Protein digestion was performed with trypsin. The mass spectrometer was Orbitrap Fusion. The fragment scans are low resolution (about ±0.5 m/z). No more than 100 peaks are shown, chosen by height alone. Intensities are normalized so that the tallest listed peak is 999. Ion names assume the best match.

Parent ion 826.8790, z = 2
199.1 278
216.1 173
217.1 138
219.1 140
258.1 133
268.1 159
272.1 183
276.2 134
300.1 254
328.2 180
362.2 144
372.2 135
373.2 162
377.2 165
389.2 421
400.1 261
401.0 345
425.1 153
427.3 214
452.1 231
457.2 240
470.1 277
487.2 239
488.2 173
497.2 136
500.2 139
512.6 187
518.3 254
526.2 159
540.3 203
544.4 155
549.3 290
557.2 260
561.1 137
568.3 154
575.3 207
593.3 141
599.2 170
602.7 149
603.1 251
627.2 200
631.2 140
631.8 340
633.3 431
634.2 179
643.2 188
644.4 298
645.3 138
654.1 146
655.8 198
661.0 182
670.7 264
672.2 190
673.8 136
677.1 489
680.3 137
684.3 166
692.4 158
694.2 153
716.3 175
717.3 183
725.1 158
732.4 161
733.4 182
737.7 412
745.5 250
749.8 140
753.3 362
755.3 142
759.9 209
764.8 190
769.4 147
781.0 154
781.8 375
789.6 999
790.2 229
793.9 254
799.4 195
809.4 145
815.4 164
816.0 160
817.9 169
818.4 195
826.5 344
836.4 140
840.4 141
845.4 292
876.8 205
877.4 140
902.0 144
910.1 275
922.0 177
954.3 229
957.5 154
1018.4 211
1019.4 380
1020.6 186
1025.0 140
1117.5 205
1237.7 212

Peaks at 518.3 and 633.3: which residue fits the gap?
Here the gap is 115.0, a match for aspartate (D) with its residue mass of 115.0.

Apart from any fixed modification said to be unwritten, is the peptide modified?
Modifications to report: none.

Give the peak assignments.
199.1 is b2-NH3, 216.1 is b2, 258.1 is y2-H2O, 276.2 is y2, 372.2 is y3-NH3, 389.2 is y3, 400.1 is b4-H2O, 401.0 is b4-NH3, 487.2 is b5-H2O, 500.2 is y4-H2O, 518.3 is y4, 633.3 is y5, 634.2 is b6, 732.4 is y6, 790.2 is b8-H2O, 817.9 is prec-H2O++, 845.4 is y7, 1019.4 is y9, 1020.6 is y9 iso1

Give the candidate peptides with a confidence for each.
  QSSDSESSLVDELEK [99%]

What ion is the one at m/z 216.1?
m/z 216.1 = b2; the first 2 residues (QS), charge 1+.